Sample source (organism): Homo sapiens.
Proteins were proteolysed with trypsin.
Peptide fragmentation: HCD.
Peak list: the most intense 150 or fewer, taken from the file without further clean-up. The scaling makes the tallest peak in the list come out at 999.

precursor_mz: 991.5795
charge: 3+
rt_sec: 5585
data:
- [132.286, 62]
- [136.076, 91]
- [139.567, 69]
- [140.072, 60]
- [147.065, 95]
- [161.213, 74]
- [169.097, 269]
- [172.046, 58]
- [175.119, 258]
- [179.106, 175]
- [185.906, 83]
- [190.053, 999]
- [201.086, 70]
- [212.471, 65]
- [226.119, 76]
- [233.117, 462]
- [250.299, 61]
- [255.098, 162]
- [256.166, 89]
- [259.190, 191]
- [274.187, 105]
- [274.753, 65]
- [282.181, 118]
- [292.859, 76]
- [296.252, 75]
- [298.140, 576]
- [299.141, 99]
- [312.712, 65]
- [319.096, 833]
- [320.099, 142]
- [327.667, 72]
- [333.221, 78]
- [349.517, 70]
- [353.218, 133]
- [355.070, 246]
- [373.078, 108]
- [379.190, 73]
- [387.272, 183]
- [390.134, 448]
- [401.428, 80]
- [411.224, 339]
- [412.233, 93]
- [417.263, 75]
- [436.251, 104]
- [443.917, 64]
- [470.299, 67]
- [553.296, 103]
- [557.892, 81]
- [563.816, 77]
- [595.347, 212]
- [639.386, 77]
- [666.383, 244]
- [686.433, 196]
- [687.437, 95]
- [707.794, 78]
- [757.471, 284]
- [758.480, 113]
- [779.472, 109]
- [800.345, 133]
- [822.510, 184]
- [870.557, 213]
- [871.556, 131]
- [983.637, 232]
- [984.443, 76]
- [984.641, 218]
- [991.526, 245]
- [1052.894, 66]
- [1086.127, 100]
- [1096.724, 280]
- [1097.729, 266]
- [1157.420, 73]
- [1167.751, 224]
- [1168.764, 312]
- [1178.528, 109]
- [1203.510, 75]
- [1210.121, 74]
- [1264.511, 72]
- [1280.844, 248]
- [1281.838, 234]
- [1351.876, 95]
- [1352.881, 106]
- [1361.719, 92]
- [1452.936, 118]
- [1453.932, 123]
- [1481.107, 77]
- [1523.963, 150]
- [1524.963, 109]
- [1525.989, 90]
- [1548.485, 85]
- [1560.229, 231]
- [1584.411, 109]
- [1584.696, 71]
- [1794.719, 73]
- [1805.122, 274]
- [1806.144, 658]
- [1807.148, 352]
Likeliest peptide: [Acetyl]-M[Oxidation]EAPAELLAALPALATALALLLAWLLVR [very high]
Modified residues: acetylation on the N-terminus and oxidation on M1
Chemical formula: C140H234N32O36S
Calculated monoisotopic mass: 2971.7184 Da
Error: -0.6 ppm
Protein: Matrix-remodeling-associated protein 7 (MXRA7, P84157)
Residues: 1-28
Neutral mass: 2971.717 Da
Residues whose order the peaks leave open: P4-L7, L8-L11, P12-L14, W24-L25
Assigned peaks:
  190.053 b1
  319.096 b2
  298.140 int(EAP)
  390.134 b3
  411.224 int(PAEL)
  1168.764 y10 13C
  757.471 y6
  1096.724 y9
  1805.122 y17
  1097.729 y9 13C
  175.119 y1
  1280.844 y11
  1281.838 y11 13C
  983.637 y8
  1167.751 y10
  984.641 y8 13C
  870.557 y7
  595.347 int(PAELLA)
  686.433 y5
  387.272 y3
  255.098 b2-CH4SO
  1523.963 y14
  320.099 b2 13C
  800.345 b7
  353.218 int(AALP)
  871.556 y7 13C
  1453.932 y13 13C
  282.181 int(ALP)
  1452.936 y13
  758.480 y6 13C
  1524.963 y14 13C
  1352.881 y12 13C
  274.187 y2
  299.141 int(EAP) 13C
  1351.876 y12
  687.437 y5 13C
  256.166 int(LAA)